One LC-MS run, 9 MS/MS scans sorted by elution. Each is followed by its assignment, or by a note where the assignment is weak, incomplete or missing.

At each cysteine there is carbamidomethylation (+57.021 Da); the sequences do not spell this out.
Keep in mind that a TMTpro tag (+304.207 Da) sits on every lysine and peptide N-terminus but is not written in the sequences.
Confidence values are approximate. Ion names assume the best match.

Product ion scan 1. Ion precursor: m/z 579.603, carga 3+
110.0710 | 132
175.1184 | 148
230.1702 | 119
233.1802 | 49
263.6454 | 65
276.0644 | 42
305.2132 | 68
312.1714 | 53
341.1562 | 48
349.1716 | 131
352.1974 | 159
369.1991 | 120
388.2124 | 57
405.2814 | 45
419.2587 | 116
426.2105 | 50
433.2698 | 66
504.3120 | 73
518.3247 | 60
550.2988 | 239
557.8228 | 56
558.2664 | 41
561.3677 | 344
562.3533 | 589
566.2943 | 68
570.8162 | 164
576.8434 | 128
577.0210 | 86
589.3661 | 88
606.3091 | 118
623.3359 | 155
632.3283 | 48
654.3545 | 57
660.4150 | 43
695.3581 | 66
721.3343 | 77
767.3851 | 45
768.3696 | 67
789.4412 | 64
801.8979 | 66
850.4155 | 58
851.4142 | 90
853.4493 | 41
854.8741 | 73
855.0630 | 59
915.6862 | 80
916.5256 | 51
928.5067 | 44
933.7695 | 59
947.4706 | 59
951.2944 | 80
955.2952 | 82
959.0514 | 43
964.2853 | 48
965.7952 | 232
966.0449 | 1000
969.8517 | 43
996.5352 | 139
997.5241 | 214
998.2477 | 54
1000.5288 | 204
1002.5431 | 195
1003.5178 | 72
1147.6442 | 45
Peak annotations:
- y1+, 175.1184
- y3+, 369.1991
- y4++, 263.6454
- y5+, 623.3359
- y5++, 312.1714
- b1+, 419.2587
- b2+, 550.2988
- b4+, 768.3696
- y5-NH3+, 606.3091
- y6-NH3+, 721.3343
- parent-CH4SO+++, 558.2664
- Imm-H, 110.0710
- intact tag, 305.2132
Best candidate: NMM[+15.9949]AACDPR[+0.9840]HGR (0.70); else NM[+15.9949]MAACDPR[+0.9840]HGR (0.15); else something unlisted (0.15)
The doubt is over which residue is modified.

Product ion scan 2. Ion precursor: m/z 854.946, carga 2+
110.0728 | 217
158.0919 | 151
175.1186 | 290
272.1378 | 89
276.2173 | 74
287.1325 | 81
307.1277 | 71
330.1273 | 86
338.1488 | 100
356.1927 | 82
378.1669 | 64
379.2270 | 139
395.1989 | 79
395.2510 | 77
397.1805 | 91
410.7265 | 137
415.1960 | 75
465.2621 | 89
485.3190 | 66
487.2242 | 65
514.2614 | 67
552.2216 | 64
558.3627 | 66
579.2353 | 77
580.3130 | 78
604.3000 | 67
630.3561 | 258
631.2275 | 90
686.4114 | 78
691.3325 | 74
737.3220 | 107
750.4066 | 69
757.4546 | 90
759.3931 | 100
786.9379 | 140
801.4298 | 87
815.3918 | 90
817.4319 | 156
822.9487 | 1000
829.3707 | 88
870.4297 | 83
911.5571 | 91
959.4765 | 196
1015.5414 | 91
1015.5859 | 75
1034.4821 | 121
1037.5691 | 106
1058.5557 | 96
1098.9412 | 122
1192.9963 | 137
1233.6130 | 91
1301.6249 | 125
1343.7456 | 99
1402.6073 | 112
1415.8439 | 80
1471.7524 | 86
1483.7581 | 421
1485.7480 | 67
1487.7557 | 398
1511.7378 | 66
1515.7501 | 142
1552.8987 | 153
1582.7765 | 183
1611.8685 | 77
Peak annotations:
- y1+, 175.1186
- y5+, 630.3561
- y6+, 759.3931
- y8+, 959.4765
- b4+, 750.4066
- y1-NH3+, 158.0919
- y2-NH3+, 287.1325
- y3-NH3+, 415.1960
- y4-NH3+, 514.2614
- y7-H2O+, 870.4297
- b4-CH4SO+, 686.4114
- b5-CH4SO+, 757.4546
- b7-CH4SO+, 1015.5414
- parent-CH4SO++, 822.9487
Best candidate: M[+15.9949]LGQAEEVVQER (0.80); else something unlisted (0.20)

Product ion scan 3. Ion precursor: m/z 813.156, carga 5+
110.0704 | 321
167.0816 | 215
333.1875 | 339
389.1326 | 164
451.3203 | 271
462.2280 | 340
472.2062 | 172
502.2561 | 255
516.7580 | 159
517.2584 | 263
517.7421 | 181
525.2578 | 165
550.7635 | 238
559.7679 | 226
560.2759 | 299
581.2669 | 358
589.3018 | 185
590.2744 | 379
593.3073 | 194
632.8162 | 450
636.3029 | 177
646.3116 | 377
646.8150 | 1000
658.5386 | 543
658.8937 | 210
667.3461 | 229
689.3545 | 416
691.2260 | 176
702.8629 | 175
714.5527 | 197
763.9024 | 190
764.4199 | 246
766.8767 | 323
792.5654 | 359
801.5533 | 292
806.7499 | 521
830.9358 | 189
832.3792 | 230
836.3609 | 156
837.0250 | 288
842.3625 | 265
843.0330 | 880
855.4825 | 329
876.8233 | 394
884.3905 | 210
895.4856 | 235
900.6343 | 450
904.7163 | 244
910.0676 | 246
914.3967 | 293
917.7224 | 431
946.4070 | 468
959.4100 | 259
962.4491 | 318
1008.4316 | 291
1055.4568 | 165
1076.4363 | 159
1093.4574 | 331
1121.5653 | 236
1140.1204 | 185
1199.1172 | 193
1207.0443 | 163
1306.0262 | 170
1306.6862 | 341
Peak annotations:
- y3+, 333.1875
- y4+, 462.2280
- y6+, 689.3545
- y9+, 1093.4574
- b2+, 593.3073
- b7++, 559.7679
- b11++, 766.8767
- b19+++, 842.3625
- y9-NH3+, 1076.4363
- b7-H2O++, 550.7635
- Imm-H, 110.0704
Best candidate: CQPGFHSLTEAGCRPCSCDPSGSIDECNIETGR with an M+3 precursor (0.80); else something unlisted (0.20)

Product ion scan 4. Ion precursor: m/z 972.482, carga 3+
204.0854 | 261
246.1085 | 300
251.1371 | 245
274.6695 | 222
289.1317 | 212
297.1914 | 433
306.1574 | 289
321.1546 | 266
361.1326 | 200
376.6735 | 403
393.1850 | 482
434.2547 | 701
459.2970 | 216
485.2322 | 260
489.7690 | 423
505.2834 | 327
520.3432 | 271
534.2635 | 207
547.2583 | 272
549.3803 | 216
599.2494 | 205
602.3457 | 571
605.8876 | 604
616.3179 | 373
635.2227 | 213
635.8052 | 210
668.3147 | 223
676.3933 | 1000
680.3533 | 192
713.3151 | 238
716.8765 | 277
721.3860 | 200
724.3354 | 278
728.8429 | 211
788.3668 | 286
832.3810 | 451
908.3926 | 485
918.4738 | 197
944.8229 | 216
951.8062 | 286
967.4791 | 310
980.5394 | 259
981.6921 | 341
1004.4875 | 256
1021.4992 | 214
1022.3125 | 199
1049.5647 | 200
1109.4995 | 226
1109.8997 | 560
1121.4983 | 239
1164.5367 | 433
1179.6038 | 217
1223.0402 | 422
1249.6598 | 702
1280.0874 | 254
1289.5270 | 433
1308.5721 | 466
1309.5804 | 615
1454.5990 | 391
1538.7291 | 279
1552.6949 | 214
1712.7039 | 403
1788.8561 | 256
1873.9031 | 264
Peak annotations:
- y2+, 306.1574
- y8+, 832.3810
- y12+, 1164.5367
- y14+, 1308.5721
- y17++, 788.3668
- y21+, 1873.9031
- b1+, 434.2547
- b3+, 602.3457
- y2-NH3+, 289.1317
- y14+ isotope, 1309.5804
Best candidate: EPAAGPGRSGPGPGLGSGSTSGPADSVMR with an M+2 precursor (0.70); else something unlisted (0.30)

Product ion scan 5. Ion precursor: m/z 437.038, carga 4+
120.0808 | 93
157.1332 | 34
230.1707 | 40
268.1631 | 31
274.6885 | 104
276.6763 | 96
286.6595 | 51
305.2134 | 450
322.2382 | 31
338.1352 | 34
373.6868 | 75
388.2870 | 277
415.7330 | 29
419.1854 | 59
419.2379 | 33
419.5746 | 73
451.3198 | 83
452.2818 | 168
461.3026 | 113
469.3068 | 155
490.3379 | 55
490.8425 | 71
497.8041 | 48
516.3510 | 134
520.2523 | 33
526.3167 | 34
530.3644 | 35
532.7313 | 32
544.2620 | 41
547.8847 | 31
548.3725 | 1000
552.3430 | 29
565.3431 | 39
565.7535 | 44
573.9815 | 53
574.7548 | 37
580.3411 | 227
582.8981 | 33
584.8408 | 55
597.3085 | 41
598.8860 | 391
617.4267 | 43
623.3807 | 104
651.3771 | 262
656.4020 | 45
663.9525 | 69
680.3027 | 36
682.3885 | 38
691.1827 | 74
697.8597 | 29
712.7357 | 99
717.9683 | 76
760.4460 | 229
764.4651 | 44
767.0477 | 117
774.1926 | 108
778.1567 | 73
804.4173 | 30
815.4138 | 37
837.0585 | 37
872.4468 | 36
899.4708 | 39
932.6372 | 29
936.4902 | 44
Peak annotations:
- y1+, 451.3198
- y2+, 548.3725
- y2++, 274.6885
- y3++, 490.8425
- y5++, 582.8981
- b1+, 452.2818
- b2+, 580.3411
- b3+, 651.3771
- b4+, 764.4651
- b5++, 598.8860
- y2-H2O+, 530.3644
- a2+, 552.3430
- a3+, 623.3807
- internal ALK, 617.4267
- Imm-F, 120.0808
- intact tag, 305.2134
Best candidate: FQALKPK with an M+1 precursor (0.99)
Mods: only the fixed ones
Elemental formula: C64[13C]21H141N13[15N]6O18
Matched intensity: 51%
Backbone bonds with an ion: 6 of 6
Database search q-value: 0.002
From protein: EH domain-containing protein 1 (EHD1, Q9H4M9)
Organism: Homo sapiens
Order not shown by the fragments: none

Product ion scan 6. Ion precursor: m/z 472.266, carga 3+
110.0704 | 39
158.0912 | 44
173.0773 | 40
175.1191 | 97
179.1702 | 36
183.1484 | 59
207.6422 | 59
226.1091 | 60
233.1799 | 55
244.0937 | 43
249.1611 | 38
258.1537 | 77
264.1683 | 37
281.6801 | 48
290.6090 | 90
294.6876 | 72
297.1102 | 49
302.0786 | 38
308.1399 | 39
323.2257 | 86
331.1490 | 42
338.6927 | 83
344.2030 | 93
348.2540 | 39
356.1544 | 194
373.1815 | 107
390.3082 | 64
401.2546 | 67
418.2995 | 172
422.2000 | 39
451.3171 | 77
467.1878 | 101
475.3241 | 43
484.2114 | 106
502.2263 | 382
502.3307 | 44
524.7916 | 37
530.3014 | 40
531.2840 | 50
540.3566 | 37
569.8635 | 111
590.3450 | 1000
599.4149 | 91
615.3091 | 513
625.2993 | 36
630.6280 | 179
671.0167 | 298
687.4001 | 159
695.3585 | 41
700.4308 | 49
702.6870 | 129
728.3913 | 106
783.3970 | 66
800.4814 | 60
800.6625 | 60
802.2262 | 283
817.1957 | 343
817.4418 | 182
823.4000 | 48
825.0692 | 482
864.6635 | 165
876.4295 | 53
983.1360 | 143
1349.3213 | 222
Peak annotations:
- y1+, 175.1191
- y2+, 258.1537
- y3+, 373.1815
- y4+, 502.2263
- y5+, 615.3091
- y6+, 728.3913
- b1+, 418.2995
- b2+, 475.3241
- b3+, 590.3450
- b4+, 687.4001
- b5+, 800.4814
- y1-NH3+, 158.0912
- y3-NH3+, 356.1544
- y4-H2O+, 484.2114
- a1+, 390.3082
Best candidate: IGDPLLEDT[-18.0106]R (0.80); else IGDPLLED[-18.0106]TR (0.10)
The doubt is over which residue is modified.
From protein: 4-trimethylaminobutyraldehyde dehydrogenase (ALDH9A1, P49189)
Organism: Homo sapiens

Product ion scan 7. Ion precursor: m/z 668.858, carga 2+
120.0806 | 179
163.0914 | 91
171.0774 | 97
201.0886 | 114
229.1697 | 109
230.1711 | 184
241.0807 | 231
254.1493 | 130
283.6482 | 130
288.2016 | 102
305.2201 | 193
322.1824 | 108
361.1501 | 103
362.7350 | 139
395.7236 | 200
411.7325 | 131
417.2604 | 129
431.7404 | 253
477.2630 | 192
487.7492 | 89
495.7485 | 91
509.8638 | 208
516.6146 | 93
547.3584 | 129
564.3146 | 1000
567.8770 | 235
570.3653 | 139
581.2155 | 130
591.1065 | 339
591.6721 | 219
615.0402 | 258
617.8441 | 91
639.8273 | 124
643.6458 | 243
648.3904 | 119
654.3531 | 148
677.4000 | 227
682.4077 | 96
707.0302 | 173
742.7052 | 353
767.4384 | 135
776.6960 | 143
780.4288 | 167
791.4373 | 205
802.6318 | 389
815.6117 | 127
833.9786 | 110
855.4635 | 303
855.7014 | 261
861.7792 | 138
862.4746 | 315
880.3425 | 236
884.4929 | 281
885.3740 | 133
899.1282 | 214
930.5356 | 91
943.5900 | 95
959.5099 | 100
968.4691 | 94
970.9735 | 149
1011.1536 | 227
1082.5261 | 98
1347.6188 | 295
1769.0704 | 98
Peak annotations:
- b2+, 564.3146
- b3+, 677.4000
- b4+, 791.4373
- b5+, 862.4746
Best candidate: MQINAEEVV (0.45); else something unlisted (0.55)

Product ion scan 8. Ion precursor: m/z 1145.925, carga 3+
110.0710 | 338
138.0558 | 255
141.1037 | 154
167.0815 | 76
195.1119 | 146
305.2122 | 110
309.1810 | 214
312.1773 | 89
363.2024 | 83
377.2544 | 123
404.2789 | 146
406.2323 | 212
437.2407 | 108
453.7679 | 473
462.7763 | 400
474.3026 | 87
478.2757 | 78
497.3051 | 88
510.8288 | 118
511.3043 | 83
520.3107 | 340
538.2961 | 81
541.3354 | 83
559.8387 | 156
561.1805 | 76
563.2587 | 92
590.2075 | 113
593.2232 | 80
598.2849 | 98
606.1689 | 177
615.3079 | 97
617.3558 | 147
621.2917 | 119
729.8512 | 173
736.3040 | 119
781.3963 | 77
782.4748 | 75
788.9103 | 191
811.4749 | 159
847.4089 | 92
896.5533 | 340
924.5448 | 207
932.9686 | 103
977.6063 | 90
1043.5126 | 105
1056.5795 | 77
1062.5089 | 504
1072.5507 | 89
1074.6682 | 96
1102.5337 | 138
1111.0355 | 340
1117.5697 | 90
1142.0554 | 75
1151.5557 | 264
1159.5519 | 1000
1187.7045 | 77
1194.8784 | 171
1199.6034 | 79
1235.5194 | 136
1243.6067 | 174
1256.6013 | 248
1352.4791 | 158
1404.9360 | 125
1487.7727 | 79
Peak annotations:
- y5+, 621.2917
- y6+, 736.3040
- y11+, 1243.6067
- y19++, 1062.5089
- y20++, 1111.0355
- y21++, 1159.5519
- y23++, 1256.6013
- b2+, 520.3107
- b3+, 617.3558
- b5+, 811.4749
- b6+, 924.5448
- y20-NH3++, 1102.5337
- a6+, 896.5533
- internal PPPA, 363.2024
- intact tag, 305.2122
Best candidate: SQPPPLPPPPPPAQETQEPSPILDSEETR (0.90)
Mods: only the fixed ones
Elemental formula: C146[13C]7H240N36[15N]2O51
Matched intensity: 38%
Backbone bonds with an ion: 10 of 28
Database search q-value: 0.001
From protein: Drebrin (DBN1, Q16643)
Organism: Homo sapiens
Order not shown by the fragments: S1-Q2, P11-E18, P19-L23, S25-R29

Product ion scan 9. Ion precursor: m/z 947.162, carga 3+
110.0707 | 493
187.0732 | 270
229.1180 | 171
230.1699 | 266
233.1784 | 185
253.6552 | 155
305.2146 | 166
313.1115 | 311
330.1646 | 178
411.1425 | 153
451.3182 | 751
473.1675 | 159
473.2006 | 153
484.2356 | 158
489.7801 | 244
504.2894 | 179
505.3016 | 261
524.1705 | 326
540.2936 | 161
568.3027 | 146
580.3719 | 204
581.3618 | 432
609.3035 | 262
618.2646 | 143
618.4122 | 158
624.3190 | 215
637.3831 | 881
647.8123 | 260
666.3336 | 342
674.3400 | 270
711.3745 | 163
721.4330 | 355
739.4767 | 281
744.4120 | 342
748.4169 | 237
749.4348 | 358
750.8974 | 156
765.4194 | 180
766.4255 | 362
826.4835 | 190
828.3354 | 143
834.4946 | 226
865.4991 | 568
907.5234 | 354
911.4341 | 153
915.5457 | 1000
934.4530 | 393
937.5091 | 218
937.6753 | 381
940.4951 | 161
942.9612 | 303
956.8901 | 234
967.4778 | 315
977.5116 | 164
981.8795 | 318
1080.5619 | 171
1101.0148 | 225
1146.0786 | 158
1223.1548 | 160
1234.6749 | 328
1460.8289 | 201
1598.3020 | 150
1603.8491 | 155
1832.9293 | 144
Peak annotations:
- y1+, 451.3182
- y3+, 637.3831
- y4+, 766.4255
- y5+, 865.4991
- y7++, 540.2936
- b2+, 581.3618
- y4-H2O+, 748.4169
- b8-NH3++, 568.3027
- b15-H2O++, 977.5116
- parent-NH3+++, 940.4951
- internal ETV, 330.1646
- intact tag, 305.2146
Best candidate: YLRSVGDGETVEFDVVEGEK with an M+3 precursor (0.80); else something unlisted (0.20)

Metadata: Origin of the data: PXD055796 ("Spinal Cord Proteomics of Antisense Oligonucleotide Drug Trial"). The sample was sourced from Homo sapiens. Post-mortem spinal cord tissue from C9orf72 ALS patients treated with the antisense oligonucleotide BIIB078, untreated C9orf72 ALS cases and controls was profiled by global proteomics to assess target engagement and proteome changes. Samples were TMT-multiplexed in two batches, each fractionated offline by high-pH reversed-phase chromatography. Protease: trypsin. Fragment spectra were generated by HCD and measured on Orbitrap Astral.